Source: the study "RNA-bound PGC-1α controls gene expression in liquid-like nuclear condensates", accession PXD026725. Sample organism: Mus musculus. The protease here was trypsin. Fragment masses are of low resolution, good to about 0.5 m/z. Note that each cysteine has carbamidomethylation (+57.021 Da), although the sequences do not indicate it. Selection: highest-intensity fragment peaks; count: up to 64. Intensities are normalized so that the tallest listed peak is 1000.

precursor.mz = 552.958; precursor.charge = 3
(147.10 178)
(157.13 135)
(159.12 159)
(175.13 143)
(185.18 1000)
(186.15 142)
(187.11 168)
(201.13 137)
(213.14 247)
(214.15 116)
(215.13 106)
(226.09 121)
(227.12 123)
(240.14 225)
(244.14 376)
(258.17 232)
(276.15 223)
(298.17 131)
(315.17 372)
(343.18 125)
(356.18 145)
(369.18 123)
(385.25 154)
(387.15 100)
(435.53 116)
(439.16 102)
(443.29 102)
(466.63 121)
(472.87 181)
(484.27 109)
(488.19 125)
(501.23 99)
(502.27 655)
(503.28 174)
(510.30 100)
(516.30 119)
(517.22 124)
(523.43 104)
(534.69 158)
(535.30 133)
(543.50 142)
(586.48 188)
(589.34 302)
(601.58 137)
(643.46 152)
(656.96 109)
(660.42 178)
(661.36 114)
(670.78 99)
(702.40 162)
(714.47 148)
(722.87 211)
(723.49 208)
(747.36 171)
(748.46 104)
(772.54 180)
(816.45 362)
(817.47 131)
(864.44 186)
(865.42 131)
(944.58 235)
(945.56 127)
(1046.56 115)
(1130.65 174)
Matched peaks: 147.10: y1 +K, 276.15: y2 +E, 502.27: y4 +PE, 589.34: y5 +S, 702.40: y6 +L, 816.45: y7 +N, 944.58: y8 +K, 472.87: y8^2+, 1130.65: y9 +W, 601.58: y10^2+ +A, 722.87: y12^2+ +NE, 772.54: y13^2+ +V, 213.14: b2 +LV, 258.17: y2-18, 484.27: y4-18, 510.30: b5-17, 185.18: a2, 159.12: W immonium, 503.28: y4 M+1, 817.47: y7 M+1, 945.56: y8 M+1
Leading candidate: LVNEAWKNLSPEEK
ID confidence: 99%
Not ruled out: none close
Modified residues: none | Molecular formula: C74H117N19O24 | From protein: Transcription factor A, mitochondrial (Tfam, P40630) | Organism: Mus musculus | Observed mass: 1655.852 Da